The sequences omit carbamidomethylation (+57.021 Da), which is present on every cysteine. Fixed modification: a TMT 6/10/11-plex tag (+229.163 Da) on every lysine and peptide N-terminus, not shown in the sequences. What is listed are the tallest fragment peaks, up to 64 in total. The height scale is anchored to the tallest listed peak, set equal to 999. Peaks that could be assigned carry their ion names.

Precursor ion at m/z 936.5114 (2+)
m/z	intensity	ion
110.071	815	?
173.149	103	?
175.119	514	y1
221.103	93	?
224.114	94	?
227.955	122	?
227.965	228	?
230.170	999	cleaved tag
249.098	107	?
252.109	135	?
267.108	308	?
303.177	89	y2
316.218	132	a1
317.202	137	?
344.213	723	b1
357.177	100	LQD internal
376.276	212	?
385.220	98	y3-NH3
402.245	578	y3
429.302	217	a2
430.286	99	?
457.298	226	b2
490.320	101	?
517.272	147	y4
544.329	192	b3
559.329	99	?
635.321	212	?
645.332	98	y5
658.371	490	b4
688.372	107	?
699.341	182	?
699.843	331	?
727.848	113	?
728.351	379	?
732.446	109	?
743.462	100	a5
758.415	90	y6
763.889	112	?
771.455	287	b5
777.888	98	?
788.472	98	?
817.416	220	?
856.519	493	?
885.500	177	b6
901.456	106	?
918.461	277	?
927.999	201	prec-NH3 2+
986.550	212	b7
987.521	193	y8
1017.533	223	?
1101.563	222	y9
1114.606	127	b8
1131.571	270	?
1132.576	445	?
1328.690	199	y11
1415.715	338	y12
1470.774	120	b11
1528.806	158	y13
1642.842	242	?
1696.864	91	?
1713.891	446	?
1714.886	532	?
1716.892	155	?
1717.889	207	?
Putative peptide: NISNINTQLQDVQR
Match probability: 99%
Modified residues: only the fixed ones
Formula: C75[13C]4H135N24[15N]O27
Theoretical neutral mass: 1871.0064 Da
Precursor mass error: +1.0 ppm
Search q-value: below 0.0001
Residues the ladder does not order: none

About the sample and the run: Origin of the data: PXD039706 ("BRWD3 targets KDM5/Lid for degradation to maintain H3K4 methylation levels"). The sample under study is from Drosophila melanogaster. The sample: material: embryos; time: 18-24 h after egg laying; extract: anti-HA immunoprecipitation; mixed conditions: BRWD3-HA IP and Oregon-R control IP, 3 replicates each. The protease here was trypsin. The instrument was Orbitrap Fusion, and the fragmentation method was HCD.